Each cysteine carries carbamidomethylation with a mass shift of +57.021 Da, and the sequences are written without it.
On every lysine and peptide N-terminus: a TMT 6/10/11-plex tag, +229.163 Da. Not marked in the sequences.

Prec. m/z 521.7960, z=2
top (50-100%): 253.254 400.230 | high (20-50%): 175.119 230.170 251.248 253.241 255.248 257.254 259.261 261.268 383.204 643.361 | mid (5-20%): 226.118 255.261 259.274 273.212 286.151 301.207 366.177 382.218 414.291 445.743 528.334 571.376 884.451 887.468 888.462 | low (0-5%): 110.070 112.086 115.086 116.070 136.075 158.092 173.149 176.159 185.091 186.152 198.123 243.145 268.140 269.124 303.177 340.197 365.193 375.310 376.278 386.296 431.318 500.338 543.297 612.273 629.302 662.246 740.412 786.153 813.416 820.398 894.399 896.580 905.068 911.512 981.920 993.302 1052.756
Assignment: ALNDPQR
Confidence: 0.99
Modified residues: only the fixed ones
Molecular formula: C41[13C]4H76N13[15N]O14
Calculated monoisotopic mass: 1041.5770 Da
Matched intensity: 50%
Cleavages seen: 6 of 6
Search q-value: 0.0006
Interpreted peaks: y1+ +R at 175.12; y2+ +Q at 303.18; y3+ +P at 400.23; y5+ +ND at 629.30; b1+ +A at 301.21; b2+ +L at 414.29; b3+ +N at 528.33; b4+ +D at 643.36; b5+ +P at 740.41; y1-NH3+ at 158.09; y2-NH3+ at 286.15; y3-H2O+ at 382.22; y3-NH3+ at 383.20; y5-NH3+ at 612.27; a1+ at 273.21; a2+ at 386.30; a3+ at 500.34; PQ-CO internal at 198.12; PQ internal at 226.12; imm R-NH3 at 112.09; whole tag at 230.17

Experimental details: Species: Mytilus galloprovincialis. Sample conditions: material: oocytes; multiplexed conditions: seawater control, DMSO 1.5 M, ethylene glycol 1.5 M, each cryoprotectant with flash freezing or monitored slow freezing; fraction: 2. Protein digestion was performed with trypsin. Data were collected on LTQ Orbitrap Elite.